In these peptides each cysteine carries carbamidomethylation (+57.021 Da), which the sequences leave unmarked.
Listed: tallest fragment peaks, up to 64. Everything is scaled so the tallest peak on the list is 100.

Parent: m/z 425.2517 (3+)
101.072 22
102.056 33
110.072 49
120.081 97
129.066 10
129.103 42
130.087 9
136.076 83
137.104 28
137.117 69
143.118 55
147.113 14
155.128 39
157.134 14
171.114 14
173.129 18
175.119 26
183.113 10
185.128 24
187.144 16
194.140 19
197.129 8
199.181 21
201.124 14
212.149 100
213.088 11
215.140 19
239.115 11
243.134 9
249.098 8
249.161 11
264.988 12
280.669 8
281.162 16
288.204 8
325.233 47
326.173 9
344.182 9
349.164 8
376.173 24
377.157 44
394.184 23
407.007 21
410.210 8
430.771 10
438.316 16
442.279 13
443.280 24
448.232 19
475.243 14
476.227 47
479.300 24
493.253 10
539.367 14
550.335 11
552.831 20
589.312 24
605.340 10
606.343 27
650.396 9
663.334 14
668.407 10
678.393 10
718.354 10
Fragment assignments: y1 155.13; y2 212.15; y3 325.23; y4 438.32; y5 539.37; y6 668.41; b3 394.18; b4 493.25; b5 606.34; y1-H2O 137.12; y2-H2O 194.14; y6-H2O 650.40; b2-H2O 239.12; b3-H2O 376.17; b3-NH3 377.16; b4-H2O 475.24; b4-NH3 476.23; b5-NH3 589.31; b6-NH3 718.35; b7-NH3(2+) 410.21; a1 101.07; IET-H2O internal 326.17; IET internal 344.18; imm(E) 102.06; imm(H) 110.07
Peptide matches:
1. QQHVIETLIGK(+8.01) 0.99
Mods: a heavy SILAC label on K11
Explained intensity: 47%
Bonds covered: 8 of 10
Residues the ladder does not order: Q1-H3

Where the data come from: Sample details: organism: Homo sapiens; hepatitis C virus; strain: Huh7.5; material: cell lysate streptavidin pull-down; extract: biotinylated proteins, streptavidin enrichment, in-gel trypsin digest. The peptides come from proteins digested with trypsin. The instrument in this experiment was Q Exactive; ions were fragmented by HCD.